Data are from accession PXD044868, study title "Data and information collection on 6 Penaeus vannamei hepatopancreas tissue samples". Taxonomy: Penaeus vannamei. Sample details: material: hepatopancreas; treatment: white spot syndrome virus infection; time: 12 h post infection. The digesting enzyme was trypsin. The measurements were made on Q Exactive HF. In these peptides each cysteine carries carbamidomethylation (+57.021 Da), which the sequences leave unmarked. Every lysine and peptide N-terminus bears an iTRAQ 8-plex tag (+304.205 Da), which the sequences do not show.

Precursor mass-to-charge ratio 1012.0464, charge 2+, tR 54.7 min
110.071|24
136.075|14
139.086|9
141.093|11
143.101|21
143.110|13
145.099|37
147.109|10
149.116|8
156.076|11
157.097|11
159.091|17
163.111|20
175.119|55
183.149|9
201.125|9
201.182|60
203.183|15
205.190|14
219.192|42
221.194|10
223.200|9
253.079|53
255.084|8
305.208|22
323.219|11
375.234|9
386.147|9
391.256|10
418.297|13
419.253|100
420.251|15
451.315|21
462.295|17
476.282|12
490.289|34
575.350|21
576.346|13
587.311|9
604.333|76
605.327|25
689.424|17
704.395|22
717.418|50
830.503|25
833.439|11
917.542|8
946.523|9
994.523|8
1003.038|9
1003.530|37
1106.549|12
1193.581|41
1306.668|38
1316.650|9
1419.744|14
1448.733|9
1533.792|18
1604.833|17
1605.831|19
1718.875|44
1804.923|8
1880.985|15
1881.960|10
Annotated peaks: 175.119 is y1, 375.234 is y3, 476.282 is y4, 575.350 is y5, 704.395 is y6, 833.439 is y7, 946.523 is y8, 1106.549 is y9, 1193.581 is y10, 1306.668 is y11, 1419.744 is y12, 1533.792 is y13, 1604.833 is y14, 419.253 is b1, 490.289 is b2, 604.333 is b3, 717.418 is b4, 830.503 is b5, 917.542 is b6, 1448.733 is b10, 587.311 is b3-NH3, 391.256 is a1, 462.295 is a2, 576.346 is a3, 689.424 is a4, 1003.038 is precursor-H2O++, 1003.530 is precursor-NH3++, 201.125 is int(IS), 1605.831 is y14 isotope
Top candidate: NANIISCLEEVTTVR - 99%
Modified residues: only the fixed ones; Mass error: +3.0 ppm; Explained intensity: 53%; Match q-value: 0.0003; Protein match: Putative ankyrin-1-like (C7M84_011740, A0A3R7M8K1)